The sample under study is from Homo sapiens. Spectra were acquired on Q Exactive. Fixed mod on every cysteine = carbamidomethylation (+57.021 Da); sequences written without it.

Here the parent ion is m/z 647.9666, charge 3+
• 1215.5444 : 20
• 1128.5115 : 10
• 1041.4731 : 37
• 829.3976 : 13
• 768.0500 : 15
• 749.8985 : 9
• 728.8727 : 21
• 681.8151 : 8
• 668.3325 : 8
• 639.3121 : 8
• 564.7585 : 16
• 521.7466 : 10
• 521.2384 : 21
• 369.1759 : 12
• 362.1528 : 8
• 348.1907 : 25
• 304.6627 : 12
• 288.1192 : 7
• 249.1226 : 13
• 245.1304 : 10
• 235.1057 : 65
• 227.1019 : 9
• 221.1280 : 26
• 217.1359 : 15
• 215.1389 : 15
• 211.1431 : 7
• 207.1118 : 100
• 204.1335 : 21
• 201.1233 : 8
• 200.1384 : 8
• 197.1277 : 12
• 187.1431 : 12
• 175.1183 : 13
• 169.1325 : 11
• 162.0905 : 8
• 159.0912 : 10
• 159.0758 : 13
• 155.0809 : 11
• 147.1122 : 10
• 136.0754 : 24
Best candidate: SFLMTFSSPDTNCHIGK - 0.99
Modifications: only the fixed ones
Molecular formula: C84H128N22O27S2
Monoisotopic mass: 1940.8761 Da
Precursor error: +1.0 ppm
Explained intensity: 62%
Backbone bonds with an ion: 9 of 16
From protein: Sacsin (SACS, Q9NZJ4)
Location: 3100-3116
Measured neutral mass: 1940.878 Da
Stretches of unproven order: S1-F2, M4-T5, P9-D10, T11-I15
Peak identities: y1 147.1122, y2 204.1335, a2 207.1118, internal LM-CO 217.1359, internal TF-CO 221.1280, b2 235.1057, internal LM 245.1304, internal TF 249.1226, b3 348.1907, y9++ 521.2384, y9++ M+1 521.7466, y10++ 564.7585, y12++ 681.8151, y7 829.3976, y9 1041.4731, y10 1128.5115, y11 1215.5444